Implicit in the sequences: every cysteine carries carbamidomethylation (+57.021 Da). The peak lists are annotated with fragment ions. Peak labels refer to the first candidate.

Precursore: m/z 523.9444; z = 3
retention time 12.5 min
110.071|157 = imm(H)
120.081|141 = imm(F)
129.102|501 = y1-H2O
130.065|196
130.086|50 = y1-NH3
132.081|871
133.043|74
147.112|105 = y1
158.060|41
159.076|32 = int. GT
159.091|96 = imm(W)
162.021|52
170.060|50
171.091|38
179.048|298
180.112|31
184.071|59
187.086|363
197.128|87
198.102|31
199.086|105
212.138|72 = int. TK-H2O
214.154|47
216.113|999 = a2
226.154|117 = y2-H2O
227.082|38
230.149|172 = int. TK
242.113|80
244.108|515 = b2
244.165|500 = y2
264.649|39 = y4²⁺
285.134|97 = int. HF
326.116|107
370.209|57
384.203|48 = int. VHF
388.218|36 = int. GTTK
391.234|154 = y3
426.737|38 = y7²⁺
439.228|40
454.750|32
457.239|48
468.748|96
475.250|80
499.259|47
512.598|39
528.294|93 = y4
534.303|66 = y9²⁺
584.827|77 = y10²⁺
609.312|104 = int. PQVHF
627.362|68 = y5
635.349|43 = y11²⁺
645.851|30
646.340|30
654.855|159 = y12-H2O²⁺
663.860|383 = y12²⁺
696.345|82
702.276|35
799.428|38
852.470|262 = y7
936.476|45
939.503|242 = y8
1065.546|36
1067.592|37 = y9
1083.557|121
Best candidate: GWGTTKSPQVHFPK
Confidence: 99%
Alternative assignments: n/a
Molecular formula: C73H108N20O19
Calculated monoisotopic mass: 1568.8100 Da
Precursor error: +0.9 ppm
Share of listed intensity explained: 61%
Protein: Kallikrein-5 (KLK5, Q9Y337)
Organism: Homo sapiens
Order not fixed by the main ion series: G1-W2, P8-Q9

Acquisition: The biological source of the sample is Homo sapiens. These are HCD spectra.